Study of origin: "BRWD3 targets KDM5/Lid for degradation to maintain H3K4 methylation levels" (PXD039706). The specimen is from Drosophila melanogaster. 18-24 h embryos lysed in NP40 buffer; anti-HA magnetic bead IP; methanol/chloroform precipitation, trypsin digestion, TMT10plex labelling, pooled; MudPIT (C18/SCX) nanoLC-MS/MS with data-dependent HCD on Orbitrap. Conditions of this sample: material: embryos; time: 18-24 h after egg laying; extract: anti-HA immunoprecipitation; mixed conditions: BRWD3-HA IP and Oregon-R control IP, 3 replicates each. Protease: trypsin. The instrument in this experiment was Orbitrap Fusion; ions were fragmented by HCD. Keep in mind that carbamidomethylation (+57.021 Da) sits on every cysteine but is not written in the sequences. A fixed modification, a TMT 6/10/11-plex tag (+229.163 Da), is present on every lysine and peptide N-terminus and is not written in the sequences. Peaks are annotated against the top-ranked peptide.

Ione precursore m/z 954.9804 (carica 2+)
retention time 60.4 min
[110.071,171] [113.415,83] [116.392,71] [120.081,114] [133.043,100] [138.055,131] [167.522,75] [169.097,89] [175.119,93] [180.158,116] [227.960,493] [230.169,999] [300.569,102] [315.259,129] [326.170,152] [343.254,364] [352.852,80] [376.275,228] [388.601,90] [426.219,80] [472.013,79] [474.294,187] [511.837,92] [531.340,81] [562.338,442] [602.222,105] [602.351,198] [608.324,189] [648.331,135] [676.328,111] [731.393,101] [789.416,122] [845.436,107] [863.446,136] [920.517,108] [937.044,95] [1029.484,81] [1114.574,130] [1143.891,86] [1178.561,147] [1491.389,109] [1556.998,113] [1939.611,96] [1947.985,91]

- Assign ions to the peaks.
  376.275 (y1); 562.338 (y3); 863.446 (y5); 1178.561 (y8); 343.254 (b1); 474.294 (b2); 602.351 (b3); 731.393 (b4); 845.436 (b5); 1029.484 (b7-17); 315.259 (a1); 230.169 (cleaved tag)

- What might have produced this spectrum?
  IMQENSNWDGEK
Probability: 99%

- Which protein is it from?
  Pre-mRNA-processing-splicing factor 8 (Prp8, A1Z8U0), residues 2259 to 2270.

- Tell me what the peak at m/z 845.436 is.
  m/z 845.436 is assigned as b5, that is, the first 5 residues (IMQEN), charge 1+.

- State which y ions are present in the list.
  y1, y3, y5 and y8.